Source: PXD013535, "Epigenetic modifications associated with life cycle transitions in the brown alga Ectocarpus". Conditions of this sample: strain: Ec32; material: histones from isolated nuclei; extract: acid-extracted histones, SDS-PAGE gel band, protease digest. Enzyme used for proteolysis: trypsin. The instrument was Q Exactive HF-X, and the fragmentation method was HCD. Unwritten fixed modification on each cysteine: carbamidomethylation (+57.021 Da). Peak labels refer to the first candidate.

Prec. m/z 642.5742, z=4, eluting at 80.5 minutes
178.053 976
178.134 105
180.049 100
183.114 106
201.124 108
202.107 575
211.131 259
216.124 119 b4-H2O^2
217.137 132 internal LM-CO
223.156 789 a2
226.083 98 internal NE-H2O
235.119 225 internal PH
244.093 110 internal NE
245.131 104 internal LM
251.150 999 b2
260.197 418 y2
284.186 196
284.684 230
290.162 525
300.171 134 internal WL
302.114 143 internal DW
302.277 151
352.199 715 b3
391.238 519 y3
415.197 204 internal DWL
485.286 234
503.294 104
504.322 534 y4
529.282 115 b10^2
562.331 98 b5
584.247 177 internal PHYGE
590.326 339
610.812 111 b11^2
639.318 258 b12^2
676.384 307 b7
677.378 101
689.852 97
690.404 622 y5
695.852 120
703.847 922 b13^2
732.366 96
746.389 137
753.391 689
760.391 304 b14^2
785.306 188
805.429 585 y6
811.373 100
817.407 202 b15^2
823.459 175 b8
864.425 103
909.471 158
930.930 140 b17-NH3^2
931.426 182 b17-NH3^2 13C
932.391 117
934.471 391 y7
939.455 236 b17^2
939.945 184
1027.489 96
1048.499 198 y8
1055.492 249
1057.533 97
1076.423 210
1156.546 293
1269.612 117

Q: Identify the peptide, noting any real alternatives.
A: HITPLGGFPHYGEINEDWLMLK (99%)